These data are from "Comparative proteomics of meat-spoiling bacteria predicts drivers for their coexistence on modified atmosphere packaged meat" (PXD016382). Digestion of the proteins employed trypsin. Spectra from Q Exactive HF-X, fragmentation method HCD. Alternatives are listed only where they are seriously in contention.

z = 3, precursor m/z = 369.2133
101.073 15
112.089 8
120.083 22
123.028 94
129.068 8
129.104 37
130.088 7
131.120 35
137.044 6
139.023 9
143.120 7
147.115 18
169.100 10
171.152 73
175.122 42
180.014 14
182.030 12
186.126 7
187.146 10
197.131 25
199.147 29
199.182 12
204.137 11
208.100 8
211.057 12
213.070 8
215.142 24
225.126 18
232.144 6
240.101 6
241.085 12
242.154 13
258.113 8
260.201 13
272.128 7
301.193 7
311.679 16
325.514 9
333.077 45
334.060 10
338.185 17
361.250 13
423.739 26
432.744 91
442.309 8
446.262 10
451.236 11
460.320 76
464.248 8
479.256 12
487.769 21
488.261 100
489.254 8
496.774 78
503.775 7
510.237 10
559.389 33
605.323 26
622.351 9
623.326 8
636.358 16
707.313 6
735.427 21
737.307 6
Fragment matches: 175.12 (y1) | 451.24 (y3) | 636.36 (y4) | 735.43 (y5) | 446.26 (y7²⁺) | 503.78 (y8²⁺) | 272.13 (b3) | 112.09 (R-NH3 immonium) | 120.08 (F immonium)
Putative peptide: VDGVVK(cam)FER, low
Neutral mass: 1104.618 Da